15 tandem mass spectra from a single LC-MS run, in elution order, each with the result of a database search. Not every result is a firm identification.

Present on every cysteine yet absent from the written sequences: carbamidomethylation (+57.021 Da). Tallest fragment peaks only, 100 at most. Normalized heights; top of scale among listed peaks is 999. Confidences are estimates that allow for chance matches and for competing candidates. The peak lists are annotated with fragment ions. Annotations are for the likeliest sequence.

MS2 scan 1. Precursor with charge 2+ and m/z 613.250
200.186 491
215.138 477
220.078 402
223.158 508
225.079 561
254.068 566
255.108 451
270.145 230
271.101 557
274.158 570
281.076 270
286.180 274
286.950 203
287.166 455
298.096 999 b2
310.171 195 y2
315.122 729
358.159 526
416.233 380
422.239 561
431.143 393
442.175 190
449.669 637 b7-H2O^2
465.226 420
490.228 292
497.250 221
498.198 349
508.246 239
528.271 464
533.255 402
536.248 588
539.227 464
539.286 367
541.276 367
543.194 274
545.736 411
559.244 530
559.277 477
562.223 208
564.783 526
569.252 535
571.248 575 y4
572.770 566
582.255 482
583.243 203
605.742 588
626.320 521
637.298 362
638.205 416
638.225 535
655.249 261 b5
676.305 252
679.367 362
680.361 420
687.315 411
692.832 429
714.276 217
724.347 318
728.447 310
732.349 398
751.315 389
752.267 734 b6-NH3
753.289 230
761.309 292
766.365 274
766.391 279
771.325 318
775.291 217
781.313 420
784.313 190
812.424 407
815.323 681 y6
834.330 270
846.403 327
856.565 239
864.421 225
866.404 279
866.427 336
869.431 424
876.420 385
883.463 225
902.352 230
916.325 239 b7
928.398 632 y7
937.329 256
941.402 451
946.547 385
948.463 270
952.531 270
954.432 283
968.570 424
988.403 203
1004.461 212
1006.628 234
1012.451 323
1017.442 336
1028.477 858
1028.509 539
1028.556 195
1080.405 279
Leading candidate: CHLEDNM(+15.99)YK
P(correct): 90%
Lower-ranked matches: none
Mods: oxidation on M7; Molecular formula: C50H76N14O18S2

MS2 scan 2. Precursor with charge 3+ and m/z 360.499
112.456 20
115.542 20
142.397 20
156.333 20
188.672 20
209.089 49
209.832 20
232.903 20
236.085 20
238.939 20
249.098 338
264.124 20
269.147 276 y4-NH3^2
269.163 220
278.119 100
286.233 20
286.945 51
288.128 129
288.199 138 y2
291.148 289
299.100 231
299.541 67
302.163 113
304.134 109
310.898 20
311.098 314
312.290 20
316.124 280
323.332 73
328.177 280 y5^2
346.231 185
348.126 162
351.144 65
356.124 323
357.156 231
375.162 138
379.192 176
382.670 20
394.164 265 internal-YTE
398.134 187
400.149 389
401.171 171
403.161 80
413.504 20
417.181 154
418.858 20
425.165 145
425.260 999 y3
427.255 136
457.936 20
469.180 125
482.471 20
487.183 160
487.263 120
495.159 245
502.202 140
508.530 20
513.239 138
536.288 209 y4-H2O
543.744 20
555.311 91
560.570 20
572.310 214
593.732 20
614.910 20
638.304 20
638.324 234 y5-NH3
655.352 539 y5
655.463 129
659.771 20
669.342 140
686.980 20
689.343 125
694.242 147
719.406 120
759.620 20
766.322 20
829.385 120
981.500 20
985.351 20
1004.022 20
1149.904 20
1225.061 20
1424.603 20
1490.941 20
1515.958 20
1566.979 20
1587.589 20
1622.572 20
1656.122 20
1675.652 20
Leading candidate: NM(+15.99)YTEHLR
P(correct): 55%
Lower-ranked matches: other (prob. 45%)

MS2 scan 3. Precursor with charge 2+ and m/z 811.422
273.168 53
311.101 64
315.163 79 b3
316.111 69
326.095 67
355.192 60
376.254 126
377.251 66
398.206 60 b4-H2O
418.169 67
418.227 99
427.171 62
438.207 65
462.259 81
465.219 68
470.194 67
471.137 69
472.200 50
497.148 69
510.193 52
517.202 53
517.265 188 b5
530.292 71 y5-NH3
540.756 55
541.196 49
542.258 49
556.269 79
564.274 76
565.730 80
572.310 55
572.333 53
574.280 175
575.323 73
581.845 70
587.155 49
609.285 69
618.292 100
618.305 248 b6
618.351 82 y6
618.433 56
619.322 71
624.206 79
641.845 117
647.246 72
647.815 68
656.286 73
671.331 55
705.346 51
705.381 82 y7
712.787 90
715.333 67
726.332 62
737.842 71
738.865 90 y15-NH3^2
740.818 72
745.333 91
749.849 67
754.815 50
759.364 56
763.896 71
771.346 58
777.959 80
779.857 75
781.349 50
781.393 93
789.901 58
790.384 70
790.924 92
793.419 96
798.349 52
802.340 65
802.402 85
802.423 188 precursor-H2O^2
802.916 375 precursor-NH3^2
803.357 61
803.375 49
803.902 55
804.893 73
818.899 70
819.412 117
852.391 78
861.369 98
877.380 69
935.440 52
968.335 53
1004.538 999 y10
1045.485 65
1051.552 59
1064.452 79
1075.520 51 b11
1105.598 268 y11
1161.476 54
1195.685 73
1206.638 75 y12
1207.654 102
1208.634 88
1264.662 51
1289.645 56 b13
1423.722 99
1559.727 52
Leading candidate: KADTTTPTTSAITASR
P(correct): 99%
Lower-ranked matches: none
Mods: none; Molecular formula: C66H116N20O27

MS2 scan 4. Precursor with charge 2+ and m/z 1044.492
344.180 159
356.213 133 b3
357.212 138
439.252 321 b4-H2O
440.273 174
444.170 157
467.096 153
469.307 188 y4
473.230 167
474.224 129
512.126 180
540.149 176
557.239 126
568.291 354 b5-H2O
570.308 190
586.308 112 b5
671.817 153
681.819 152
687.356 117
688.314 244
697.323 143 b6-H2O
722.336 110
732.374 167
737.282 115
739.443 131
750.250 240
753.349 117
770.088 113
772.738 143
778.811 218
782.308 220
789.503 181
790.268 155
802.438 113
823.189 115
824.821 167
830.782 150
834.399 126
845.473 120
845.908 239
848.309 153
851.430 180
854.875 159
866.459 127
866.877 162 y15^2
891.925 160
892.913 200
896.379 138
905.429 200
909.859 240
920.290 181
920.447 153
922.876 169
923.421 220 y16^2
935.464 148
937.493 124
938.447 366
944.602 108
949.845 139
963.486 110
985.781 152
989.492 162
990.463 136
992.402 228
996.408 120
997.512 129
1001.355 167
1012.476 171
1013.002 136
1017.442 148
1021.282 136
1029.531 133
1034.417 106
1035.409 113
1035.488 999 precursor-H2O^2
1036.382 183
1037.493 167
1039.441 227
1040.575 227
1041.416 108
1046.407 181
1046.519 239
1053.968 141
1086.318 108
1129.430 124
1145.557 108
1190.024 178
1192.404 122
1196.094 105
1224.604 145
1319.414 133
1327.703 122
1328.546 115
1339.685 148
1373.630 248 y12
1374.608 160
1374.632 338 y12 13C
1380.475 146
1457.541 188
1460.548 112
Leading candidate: EIITEEPSEEEADM(+15.99)PKPK
P(correct): 90%
Lower-ranked matches: none
Mods: oxidation on M14; Molecular formula: C88H142N20O36S

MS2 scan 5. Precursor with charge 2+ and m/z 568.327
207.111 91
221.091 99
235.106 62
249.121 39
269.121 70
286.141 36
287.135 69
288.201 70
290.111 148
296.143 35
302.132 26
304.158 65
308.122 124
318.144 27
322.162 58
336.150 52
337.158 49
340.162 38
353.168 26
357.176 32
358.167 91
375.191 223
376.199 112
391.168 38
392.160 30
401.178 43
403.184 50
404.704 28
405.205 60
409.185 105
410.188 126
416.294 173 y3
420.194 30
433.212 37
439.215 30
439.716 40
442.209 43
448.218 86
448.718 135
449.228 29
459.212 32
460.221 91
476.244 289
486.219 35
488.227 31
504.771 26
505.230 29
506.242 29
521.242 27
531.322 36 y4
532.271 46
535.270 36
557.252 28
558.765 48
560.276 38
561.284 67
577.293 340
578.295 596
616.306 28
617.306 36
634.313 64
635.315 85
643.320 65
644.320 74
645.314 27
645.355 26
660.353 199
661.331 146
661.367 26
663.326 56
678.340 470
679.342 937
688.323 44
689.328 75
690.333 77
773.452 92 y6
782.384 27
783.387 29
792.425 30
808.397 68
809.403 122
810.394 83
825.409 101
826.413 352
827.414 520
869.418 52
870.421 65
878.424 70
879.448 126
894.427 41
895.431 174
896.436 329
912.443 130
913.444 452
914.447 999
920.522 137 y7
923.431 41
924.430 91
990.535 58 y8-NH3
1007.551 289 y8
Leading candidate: KSFLEDIRK
P(correct): 90%
Lower-ranked matches: none
Mods: none; Molecular formula: C51H86N14O15
Further peaks fit a co-eluting peptide: GYSFTTTAER/2 at m/z 566.76, with b2 221.091, b3 308.122, y4 476.244, y5 577.293, y6 678.340, y7 825.409, y8 912.443

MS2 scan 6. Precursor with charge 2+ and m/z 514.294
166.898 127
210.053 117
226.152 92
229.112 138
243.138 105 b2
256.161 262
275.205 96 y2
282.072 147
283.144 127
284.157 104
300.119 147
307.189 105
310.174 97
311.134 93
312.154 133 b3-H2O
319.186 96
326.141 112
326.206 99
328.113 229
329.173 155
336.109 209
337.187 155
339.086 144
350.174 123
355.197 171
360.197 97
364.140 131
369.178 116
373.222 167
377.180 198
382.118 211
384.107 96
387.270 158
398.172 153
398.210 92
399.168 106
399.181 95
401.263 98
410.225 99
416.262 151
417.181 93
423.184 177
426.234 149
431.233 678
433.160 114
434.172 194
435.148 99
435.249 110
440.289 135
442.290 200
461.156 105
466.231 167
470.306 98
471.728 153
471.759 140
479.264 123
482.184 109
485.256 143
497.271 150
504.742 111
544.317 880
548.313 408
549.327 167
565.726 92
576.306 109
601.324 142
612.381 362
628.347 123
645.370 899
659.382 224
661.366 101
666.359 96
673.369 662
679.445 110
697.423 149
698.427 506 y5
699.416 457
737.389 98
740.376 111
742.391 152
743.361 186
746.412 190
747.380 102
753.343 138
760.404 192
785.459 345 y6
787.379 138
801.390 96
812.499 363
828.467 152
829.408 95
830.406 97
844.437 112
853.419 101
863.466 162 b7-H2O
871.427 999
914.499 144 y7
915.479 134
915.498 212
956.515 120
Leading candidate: LESFYIKK
P(correct): 90%
Lower-ranked matches: none
Mods: none; Molecular formula: C50H78N10O13

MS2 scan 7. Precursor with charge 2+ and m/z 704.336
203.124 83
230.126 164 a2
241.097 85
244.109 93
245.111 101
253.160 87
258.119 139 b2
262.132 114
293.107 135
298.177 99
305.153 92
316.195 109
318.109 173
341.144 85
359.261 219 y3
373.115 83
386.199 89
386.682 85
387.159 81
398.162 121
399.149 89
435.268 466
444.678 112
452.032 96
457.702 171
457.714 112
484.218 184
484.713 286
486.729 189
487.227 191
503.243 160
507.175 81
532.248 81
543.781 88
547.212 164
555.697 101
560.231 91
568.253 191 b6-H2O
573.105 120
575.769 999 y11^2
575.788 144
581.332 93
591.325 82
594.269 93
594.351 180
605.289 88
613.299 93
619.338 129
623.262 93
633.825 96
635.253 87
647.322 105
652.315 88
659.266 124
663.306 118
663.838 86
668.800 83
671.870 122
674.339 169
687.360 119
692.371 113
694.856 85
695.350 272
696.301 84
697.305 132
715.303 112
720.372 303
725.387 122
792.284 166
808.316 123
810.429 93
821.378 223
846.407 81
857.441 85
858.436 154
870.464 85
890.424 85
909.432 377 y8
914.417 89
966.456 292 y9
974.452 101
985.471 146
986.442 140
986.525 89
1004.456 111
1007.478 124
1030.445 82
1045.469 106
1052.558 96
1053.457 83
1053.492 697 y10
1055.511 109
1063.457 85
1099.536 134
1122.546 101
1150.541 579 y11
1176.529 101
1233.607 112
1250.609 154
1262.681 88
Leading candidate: WAPSGSSCSELVK
P(correct): 90%
Lower-ranked matches: none
Mods: only the fixed ones; Molecular formula: C60H94N16O21S

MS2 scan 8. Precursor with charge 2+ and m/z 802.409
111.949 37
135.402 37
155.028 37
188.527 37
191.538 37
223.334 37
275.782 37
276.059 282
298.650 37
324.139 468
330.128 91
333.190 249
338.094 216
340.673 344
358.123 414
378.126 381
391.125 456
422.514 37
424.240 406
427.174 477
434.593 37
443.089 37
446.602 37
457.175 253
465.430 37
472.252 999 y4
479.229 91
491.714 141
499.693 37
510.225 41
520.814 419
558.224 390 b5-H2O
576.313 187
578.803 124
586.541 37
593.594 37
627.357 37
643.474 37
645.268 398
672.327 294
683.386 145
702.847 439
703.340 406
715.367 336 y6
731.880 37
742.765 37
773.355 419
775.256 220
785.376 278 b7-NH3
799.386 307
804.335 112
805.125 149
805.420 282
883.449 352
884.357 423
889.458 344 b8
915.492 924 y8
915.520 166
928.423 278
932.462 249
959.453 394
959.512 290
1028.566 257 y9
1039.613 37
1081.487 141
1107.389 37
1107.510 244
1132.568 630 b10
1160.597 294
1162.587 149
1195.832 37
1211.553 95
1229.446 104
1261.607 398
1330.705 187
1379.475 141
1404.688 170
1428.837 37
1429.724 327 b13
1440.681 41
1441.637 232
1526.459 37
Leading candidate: SLCSQLLSKDPAER
P(correct): 85%
Lower-ranked matches: other (prob. 15%)
Mods: only the fixed ones; Molecular formula: C66H114N20O24S

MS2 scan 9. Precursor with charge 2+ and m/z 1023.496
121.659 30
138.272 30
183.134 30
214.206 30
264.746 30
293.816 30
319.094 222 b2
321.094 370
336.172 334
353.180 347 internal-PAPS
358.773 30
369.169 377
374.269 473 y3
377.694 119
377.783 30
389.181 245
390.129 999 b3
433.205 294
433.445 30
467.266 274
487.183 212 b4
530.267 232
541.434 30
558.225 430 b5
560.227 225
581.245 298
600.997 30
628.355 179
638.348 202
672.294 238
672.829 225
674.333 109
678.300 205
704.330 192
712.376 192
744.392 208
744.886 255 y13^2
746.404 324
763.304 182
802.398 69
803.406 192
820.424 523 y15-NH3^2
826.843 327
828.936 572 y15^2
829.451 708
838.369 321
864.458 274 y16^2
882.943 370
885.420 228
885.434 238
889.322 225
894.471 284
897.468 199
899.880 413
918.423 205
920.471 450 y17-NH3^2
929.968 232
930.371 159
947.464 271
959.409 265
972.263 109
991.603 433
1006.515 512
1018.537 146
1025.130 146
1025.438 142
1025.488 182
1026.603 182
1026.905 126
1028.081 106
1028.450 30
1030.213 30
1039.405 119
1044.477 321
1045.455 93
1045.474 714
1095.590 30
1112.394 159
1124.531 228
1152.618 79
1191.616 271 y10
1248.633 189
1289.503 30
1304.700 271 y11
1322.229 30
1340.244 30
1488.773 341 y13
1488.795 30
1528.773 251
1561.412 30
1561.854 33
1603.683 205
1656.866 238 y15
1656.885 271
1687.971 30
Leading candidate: (+42.01)-M(+15.99)EAPAPSLTEEDLTEVKK
P(correct): 90%
Lower-ranked matches: none
Mods: acetylation on the N-terminus and oxidation on M1; Molecular formula: C87H144N20O34S

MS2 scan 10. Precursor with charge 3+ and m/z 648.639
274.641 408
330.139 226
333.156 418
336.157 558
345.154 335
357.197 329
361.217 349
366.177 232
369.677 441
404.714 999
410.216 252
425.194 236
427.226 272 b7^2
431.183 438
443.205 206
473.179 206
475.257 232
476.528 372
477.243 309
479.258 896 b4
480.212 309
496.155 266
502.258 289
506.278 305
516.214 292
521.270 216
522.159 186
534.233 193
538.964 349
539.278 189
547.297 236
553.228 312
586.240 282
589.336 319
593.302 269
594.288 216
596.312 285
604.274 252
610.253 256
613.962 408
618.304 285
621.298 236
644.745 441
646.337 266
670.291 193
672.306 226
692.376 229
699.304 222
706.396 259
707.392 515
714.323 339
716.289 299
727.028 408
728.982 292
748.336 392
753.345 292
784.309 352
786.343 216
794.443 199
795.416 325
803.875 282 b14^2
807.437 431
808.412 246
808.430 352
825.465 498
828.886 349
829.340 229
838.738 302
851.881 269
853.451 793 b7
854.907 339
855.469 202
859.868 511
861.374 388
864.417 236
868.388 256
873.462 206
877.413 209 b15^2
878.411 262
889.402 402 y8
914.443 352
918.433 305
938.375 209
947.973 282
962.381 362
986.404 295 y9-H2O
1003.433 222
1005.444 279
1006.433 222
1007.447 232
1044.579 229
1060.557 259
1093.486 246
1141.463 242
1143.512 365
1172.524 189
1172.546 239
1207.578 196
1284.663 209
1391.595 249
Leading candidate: LLHDLNFSDDEIHGFTA
P(correct): 90%
Lower-ranked matches: none
Mods: none; Molecular formula: C87H126N22O29

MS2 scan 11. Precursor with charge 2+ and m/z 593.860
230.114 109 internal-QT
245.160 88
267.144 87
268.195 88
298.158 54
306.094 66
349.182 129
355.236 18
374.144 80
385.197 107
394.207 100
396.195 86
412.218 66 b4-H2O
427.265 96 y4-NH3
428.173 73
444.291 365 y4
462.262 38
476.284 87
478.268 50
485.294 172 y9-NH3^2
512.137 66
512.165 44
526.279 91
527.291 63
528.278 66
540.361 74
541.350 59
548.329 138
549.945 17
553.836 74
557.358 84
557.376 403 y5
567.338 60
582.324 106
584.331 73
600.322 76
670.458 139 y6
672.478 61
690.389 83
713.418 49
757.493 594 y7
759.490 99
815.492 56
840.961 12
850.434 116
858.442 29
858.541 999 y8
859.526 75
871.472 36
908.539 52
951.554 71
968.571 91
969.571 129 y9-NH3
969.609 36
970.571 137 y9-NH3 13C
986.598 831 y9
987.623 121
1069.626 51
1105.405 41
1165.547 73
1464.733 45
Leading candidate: TVQTSLLGLVR
P(correct): 99%
Lower-ranked matches: none
Mods: none; Molecular formula: C52H95N15O16

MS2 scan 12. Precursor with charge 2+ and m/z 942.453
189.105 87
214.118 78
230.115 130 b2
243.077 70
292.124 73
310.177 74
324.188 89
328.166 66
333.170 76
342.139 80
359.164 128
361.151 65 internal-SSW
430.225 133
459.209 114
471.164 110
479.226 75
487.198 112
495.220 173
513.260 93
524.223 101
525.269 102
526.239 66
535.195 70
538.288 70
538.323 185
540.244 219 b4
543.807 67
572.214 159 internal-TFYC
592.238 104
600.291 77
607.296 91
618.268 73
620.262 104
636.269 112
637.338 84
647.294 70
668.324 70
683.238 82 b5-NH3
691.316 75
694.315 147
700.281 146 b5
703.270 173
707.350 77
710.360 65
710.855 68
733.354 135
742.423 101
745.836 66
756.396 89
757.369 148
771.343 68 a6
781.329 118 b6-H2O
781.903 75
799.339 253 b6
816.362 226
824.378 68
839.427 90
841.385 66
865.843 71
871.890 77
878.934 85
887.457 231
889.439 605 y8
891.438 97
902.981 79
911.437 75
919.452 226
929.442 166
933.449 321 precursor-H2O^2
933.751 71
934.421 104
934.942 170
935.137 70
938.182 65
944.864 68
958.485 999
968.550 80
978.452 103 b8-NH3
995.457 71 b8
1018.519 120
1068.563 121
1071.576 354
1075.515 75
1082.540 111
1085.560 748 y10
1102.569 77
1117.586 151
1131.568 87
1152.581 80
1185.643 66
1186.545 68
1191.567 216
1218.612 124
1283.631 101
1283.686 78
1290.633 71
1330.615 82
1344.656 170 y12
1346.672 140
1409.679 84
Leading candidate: QTFYCVPVPGESSWVK
P(correct): 90%
Lower-ranked matches: none
Mods: only the fixed ones; Molecular formula: C87H126N20O25S

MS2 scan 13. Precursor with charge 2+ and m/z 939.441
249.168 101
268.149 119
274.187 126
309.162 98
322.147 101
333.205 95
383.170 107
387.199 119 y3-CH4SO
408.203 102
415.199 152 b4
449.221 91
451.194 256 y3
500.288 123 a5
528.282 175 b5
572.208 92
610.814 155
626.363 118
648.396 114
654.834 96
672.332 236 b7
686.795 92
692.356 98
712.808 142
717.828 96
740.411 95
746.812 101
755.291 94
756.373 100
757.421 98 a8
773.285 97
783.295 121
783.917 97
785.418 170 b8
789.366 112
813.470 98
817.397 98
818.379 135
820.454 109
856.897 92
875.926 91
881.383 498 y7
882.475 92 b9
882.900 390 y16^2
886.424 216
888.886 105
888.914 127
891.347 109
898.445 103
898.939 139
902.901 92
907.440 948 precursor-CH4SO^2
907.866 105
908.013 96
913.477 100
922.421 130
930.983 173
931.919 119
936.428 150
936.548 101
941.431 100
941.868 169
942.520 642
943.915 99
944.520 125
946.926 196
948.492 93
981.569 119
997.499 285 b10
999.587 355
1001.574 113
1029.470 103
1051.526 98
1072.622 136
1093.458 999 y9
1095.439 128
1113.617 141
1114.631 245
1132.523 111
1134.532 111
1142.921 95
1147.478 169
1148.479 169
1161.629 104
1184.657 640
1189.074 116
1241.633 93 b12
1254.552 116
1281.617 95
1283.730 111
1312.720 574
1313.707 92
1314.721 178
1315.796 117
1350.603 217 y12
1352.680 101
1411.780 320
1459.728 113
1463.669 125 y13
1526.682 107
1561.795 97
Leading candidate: LPGM(+15.99)IGSLPDPFGEEM(+15.99)R
P(correct): 99%
Lower-ranked matches: none
Mods: oxidation on M4 and oxidation on M16; Molecular formula: C81H128N20O27S2

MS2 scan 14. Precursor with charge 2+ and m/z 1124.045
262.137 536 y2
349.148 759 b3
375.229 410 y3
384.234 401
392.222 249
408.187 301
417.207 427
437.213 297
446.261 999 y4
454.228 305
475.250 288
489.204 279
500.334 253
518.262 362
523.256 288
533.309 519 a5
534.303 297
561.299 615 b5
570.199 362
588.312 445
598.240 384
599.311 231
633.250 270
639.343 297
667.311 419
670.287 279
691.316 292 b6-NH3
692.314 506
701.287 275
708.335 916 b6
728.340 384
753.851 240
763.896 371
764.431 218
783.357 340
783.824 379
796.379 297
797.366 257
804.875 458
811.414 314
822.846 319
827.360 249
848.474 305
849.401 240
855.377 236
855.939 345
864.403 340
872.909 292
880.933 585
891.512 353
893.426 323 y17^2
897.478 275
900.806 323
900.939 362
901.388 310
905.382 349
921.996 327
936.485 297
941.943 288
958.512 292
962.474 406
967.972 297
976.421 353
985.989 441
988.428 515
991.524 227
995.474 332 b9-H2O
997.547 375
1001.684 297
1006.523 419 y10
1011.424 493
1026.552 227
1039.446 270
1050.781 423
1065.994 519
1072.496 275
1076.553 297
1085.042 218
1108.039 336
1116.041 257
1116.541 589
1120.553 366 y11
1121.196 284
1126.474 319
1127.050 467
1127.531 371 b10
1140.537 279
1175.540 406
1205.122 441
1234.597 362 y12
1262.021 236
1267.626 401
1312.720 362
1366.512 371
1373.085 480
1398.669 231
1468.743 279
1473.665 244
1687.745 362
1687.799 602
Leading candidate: YNALVM(+15.99)SAFNNDAGFVAALDK
P(correct): 99%
Lower-ranked matches: none
Mods: oxidation on M6; Molecular formula: C100H151N25O32S

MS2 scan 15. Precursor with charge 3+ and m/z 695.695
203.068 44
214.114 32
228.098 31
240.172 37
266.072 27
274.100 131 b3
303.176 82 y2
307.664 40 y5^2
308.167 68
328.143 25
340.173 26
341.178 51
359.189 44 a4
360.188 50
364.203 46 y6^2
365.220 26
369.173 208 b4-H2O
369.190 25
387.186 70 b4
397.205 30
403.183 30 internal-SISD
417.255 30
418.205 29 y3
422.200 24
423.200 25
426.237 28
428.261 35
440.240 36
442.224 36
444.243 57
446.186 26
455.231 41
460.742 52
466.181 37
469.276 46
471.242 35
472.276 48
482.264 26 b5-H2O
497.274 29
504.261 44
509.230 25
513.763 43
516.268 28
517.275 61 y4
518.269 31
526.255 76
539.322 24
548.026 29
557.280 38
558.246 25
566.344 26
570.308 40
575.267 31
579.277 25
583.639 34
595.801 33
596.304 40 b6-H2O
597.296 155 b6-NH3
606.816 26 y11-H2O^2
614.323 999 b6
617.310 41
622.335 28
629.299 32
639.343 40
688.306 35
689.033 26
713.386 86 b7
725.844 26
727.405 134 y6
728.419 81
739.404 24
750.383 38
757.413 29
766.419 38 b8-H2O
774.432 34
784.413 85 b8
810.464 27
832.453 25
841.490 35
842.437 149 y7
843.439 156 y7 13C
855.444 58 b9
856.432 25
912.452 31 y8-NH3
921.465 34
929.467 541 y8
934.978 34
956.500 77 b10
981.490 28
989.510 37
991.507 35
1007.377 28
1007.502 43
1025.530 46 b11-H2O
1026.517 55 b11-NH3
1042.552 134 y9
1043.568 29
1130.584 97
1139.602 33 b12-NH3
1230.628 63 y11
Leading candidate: DGTILNVAATSISDLPVDQR
P(correct): 99%
Lower-ranked matches: none
Mods: none; Molecular formula: C88H149N25O33

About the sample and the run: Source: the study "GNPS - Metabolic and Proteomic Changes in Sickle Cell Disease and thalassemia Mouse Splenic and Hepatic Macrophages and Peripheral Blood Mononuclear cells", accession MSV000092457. Sample organism: Mus musculus. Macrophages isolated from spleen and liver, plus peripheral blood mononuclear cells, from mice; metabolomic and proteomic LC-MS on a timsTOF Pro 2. Recorded for this sample: material: spleen macrophages; health: beta-thalassemia; genotype: Hbbth3/+ (heterozygous beta1/beta2 globin deletion). Proteolysis was carried out with trypsin. The spectra were recorded on timsTOF Pro 2.